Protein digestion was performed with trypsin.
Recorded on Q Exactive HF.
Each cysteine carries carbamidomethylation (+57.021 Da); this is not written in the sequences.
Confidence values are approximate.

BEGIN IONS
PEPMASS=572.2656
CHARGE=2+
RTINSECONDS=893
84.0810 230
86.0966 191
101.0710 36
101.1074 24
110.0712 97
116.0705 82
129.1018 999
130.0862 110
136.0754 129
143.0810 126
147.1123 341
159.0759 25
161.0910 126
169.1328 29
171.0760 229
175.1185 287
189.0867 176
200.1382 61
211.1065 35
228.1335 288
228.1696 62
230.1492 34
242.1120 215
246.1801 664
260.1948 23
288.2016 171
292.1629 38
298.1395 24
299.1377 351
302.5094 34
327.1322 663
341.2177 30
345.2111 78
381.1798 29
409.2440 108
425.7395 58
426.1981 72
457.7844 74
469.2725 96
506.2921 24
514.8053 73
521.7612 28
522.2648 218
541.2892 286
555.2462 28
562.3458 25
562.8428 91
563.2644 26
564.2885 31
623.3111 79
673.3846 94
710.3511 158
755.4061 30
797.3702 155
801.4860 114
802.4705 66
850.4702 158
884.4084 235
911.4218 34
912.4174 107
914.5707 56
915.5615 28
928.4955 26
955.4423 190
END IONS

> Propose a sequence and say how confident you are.
STASSSTPYSR (0.99)

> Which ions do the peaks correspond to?
imm(Y) 136.0754 | a2 161.0910 | b2-H2O 171.0760 | y1 175.1185 | b2 189.0867 | b3-H2O 242.1120 | y4 522.2648 | prec-H2O²⁺ 563.2644 | y5 623.3111 | y6 710.3511 | y7 797.3702 | y8 884.4084 | y9 955.4423

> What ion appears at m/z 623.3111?
m/z 623.3111 = y5; the last 5 residues (TPYSR), charge 1+.

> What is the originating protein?
Unconventional myosin-Va (A0A7M7IQY5), residues 1128 to 1138; the same sequence is also encoded elsewhere (other genes: 3).

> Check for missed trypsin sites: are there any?
There are none.

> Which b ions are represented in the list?
b2.